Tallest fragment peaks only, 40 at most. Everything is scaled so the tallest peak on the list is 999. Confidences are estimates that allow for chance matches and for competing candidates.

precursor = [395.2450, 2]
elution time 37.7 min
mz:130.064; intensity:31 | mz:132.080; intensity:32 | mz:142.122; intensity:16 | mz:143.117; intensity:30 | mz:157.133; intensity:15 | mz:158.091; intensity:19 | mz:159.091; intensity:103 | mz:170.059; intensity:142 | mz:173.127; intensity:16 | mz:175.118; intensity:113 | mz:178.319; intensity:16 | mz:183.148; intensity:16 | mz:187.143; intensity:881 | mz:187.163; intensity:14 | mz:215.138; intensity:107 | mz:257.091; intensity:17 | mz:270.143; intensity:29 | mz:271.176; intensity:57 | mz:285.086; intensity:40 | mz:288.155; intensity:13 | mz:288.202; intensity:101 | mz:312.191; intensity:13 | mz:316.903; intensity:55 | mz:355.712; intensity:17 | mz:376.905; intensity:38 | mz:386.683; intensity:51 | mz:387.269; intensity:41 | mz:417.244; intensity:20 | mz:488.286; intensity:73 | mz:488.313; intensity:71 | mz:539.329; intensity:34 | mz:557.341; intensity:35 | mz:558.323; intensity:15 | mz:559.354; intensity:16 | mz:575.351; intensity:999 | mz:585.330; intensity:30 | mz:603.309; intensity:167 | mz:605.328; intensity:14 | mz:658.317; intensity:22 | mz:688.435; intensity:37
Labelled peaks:
y_1 +R: 175.118
y_2 +L: 288.202
y_3 +V: 387.269
y_4 +T: 488.313
y_5 +S: 575.351
y_6 +L: 688.435
b_2 +TL: 215.138
y_1-NH3: 158.091
y_2-NH3: 271.176
y_5-H2O: 557.341
y_5-NH3: 558.323
a_2: 187.143
STV-H2O internal: 270.143
STV internal: 288.155
Peptide: TLSTVLR
Posterior probability: 0.99
Chemical formula: C34H64N10O11
Calculated mass: 788.4756 Da
Error: -0.2 ppm
Explained intensity: 71%
Cleavages seen: 6 of 6
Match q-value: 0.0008
Measured neutral mass: 788.475 Da
Order not fixed by the main ion series: none

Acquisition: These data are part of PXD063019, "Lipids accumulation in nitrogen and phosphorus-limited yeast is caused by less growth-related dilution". Species listed for the study: Yarrowia lipolytica and Rhodotorula toruloides. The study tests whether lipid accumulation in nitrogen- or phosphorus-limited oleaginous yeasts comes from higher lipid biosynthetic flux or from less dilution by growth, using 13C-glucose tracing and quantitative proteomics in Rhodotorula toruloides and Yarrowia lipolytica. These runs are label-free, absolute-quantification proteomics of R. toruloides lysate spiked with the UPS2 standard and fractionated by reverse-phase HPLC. Sample conditions: strain: IFO0880; material: cells; method: label-free data-dependent acquisition, Orbitrap Fusion Lumos. The protease here was trypsin. Fragmented by HCD.